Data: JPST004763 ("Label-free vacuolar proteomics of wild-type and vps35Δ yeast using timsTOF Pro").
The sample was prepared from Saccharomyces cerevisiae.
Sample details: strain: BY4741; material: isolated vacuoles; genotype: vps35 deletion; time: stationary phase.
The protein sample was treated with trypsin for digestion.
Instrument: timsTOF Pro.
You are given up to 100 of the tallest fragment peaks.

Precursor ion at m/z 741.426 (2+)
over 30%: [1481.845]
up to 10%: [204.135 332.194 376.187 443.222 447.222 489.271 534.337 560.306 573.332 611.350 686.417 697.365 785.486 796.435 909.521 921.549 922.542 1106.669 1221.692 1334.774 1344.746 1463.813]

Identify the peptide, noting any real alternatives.
FIDLAHVLLQQGK
Probability: 99%

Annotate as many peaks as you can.
204.135 (y2), 332.194 (y3), 376.187 (b3), 443.222 (y4-NH3), 489.271 (b4), 560.306 (b5), 573.332 (y5), 611.350 (y11²⁺), 686.417 (y6), 697.365 (b6), 785.486 (y7), 796.435 (b7), 909.521 (b8), 922.542 (y8), 1106.669 (y10), 1221.692 (y11), 1334.774 (y12), 1481.845 (prec)

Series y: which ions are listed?
y2, y3, y5, y6, y7, y8, y10, y11 and y12.